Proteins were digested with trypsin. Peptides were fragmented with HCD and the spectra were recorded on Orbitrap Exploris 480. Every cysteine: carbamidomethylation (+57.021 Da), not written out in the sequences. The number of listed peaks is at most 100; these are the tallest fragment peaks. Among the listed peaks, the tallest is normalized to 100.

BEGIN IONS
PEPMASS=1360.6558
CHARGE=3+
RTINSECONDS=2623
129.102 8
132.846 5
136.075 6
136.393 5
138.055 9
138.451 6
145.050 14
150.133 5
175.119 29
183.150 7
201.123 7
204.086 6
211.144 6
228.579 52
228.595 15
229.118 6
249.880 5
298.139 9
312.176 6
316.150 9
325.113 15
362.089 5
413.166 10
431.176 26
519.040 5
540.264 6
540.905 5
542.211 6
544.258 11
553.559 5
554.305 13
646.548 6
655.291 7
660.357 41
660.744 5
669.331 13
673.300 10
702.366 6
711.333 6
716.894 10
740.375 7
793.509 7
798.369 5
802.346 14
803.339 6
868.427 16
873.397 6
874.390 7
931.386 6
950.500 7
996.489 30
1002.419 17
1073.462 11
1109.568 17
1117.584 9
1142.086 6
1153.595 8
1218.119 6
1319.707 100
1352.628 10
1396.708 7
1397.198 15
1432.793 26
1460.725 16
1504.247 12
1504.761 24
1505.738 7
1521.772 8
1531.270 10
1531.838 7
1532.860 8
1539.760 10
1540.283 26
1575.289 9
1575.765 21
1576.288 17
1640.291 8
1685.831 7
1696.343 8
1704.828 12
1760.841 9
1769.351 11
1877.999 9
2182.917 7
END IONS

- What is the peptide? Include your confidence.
  DSLDLEEEAASGASSALEAGGSSGLEDVLPLLQQADELHR
Certainty: very high

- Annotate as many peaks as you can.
  175.119 is y1, 312.176 is y2, 554.305 is y4, 669.331 is y5, 740.375 is y6, 868.427 is y7, 996.489 is y8, 1109.568 is y9, 1319.707 is y11, 660.357 is y11 2+, 1432.793 is y12, 716.894 is y12 2+, 1531.838 is y13, 1117.584 is y21 2+, 1396.708 is y27 2+, 1460.725 is y29 2+, 1504.247 is y30 2+, 1539.760 is y31 2+, 1575.289 is y32 2+, 316.150 is b3, 431.176 is b4, 544.258 is b5, 673.300 is b6, 802.346 is b7, 931.386 is b8, 1002.419 is b9, 1073.462 is b10, 1531.270 is y31-NH3 2+, 298.139 is b3-H2O, 413.166 is b4-H2O, 655.291 is b6-H2O, 183.150 is internal-LP-CO, 201.123 is internal-SL, 211.144 is internal-LP, 229.118 is internal-LD, 1397.198 is y27 2+ 13C, 1504.761 is y30 2+ 13C